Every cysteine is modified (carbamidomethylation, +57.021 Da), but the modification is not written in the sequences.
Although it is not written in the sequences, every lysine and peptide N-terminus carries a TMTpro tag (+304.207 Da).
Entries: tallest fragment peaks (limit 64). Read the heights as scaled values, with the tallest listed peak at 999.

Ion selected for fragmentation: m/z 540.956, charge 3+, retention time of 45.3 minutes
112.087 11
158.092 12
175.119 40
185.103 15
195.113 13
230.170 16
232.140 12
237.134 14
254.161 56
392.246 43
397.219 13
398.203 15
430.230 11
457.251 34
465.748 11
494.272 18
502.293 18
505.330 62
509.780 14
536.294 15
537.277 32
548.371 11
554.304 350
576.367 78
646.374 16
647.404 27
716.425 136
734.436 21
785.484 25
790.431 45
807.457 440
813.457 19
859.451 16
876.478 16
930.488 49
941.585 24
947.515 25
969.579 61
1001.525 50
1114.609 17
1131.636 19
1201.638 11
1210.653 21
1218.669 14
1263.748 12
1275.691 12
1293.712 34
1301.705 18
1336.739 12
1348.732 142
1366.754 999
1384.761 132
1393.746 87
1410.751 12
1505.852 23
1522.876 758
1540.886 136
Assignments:
- 175.119: y_1
- 232.140: y_2
- 457.251: y_4
- 554.304: y_5
- 807.457: y_7
- 392.246: b_1
- 505.330: b_2
- 576.367: b_3
- 647.404: b_4
- 158.092: y_1-NH3
- 537.277: y_5-NH3
- 790.431: y_7-NH3
- 876.478: y_8-H3PO4
- 947.515: y_9-H3PO4
- 509.780: y_10-H3PO4++
- 1131.636: y_11-H3PO4
- 716.425: b_5-H3PO4
- 969.579: b_7-H3PO4
- 646.374: b_10-H3PO4++
- 548.371: a_3
- 112.087: R-NH3 immonium
Proposed sequence: SLAAS(+79.97)PRPPQGR [99%]
Modified residues: phosphorylation on S5
Formula: C60[13C]7H115N20[15N]2O22P
Calculated mass: 1619.8469 Da
Explained intensity: 34%
Bond coverage: 9 of 11
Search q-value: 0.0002
Protein: Dolichol-phosphate mannosyltransferase subunit 1 (Dpm1, O70152)
Protein positions: 9-20
Taxon: Mus musculus
Measured neutral mass: 1619.846 Da

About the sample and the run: Source organism: Mus musculus. Recorded for this sample: material: chondrocytes; extract: phosphopeptide enriched (Fe-NTA); fraction: 09. Cleavage enzyme: trypsin. Analysis was carried out on Orbitrap Fusion Lumos.